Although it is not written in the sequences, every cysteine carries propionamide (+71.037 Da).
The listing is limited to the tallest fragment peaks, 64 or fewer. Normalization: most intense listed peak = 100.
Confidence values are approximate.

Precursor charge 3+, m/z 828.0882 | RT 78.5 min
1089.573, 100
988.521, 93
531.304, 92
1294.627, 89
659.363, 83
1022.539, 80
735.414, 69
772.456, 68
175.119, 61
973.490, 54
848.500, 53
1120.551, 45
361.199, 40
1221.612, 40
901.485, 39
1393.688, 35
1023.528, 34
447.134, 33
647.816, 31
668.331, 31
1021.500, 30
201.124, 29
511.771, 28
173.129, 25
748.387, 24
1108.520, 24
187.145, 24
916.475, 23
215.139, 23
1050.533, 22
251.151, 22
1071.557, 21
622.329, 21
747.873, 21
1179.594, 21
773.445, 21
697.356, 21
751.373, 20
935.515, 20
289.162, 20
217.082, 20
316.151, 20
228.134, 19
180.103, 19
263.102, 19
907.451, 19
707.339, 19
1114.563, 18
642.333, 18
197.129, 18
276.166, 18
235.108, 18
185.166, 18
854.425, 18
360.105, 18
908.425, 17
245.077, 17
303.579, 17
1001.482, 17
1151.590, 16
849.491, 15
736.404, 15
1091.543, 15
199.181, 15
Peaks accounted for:
ion	m/z
y1+ +R	175.12
y2+ +W	361.20
y4+ +GL	531.30
y5+ +Q	659.36
y6+ +I	772.46
y7+ +E	901.49
y8+ +S	988.52
y9+ +T	1089.57
b7+	622.33
b8+ +I	735.41
b9+ +L	848.50
b12+ +SDE	1179.59
b13+ +D	1294.63
b13++	647.82
b14+ +V	1393.69
b14++	697.36
b15++ +T	747.87
y5-NH3+	642.33
y9-H2O+	1071.56
internal LS-CO	173.13
internal LS	201.12
internal SE	217.08
internal GVA	228.13
internal DE	245.08
internal HL	251.15
internal LSD	316.15
internal DED	360.11
internal SDED	447.13
Potential peptides: {"SGVAGHLILSDEDVTSEIQGLWR": "99%"}
Matched intensity: 57%; Taxon: Bos taurus; Measured neutral mass: 2481.243 Da; Residues whose order the peaks leave open: S1-L7, S10-E12, G20-L21

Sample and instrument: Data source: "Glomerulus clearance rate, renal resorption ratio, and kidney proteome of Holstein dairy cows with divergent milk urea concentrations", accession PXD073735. The sample was taken from Bos taurus. Conditions of this sample: strain: German Holstein; material: kidney cortex and medulla; medium: total mixed ration, 15% crude protein. Digestion was done with trypsin. The instrument used was Q Exactive HF.